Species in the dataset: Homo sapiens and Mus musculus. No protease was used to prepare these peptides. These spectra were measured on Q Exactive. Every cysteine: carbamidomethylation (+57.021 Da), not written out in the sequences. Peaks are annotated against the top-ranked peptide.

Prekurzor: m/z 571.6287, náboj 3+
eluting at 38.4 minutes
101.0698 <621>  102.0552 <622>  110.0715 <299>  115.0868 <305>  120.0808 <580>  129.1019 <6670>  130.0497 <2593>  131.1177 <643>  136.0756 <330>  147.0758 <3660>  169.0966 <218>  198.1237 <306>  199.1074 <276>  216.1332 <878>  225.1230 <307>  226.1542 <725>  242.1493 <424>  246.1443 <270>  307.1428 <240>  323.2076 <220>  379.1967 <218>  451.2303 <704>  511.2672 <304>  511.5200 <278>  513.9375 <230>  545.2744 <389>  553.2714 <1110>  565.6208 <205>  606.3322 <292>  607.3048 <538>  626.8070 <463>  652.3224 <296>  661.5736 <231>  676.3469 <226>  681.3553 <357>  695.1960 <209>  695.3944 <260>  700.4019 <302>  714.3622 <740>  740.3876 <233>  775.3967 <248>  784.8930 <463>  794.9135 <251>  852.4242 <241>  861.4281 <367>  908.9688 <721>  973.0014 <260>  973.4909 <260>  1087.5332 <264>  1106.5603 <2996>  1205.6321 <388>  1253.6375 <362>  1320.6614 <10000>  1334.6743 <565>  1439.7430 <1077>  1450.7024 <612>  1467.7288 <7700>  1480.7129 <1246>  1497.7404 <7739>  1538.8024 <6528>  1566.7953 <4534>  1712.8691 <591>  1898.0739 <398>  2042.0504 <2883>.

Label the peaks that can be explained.
  147.0758 y1 +Q
  246.1443 y2 +V
  1106.5603 y9
  1334.6743 y11 +LD
  1497.7404 y12 +Y
  216.1332 b2 +SK
  379.1967 b3 +Y
  607.3048 b5 +LD
  1205.6321 b10
  1320.6614 b11 +D
  1467.7288 b12 +F
  1566.7953 b13 +V
  130.0497 y1-17
  545.2744 y9-17^2
  1480.7129 y12-17
  198.1237 b2-18
  199.1074 b2-17
  652.3224 b11-17^2
  1450.7024 b12-17
  1538.8024 a13
  565.6208 prec-18^3
  1712.8691 prec
  101.0698 Imm-Q
  120.0808 Imm-F
  136.0756 Imm-Y

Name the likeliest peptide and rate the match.
SKYLDSRRAQDFVQ
Estimated probability: 99%

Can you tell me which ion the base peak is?
You are looking at b11 at m/z 1320.6614, which corresponds to the first 11 residues (SKYLDSRRAQD), charge 1+.

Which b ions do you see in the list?
b2, b3, b5, b10, b11, b12 and b13.

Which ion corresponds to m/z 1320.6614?
m/z 1320.6614 is b11: the first 11 residues (SKYLDSRRAQD), charge 1+.

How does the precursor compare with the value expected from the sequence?
+0.1 ppm, based on a calculated m/z of 571.6287.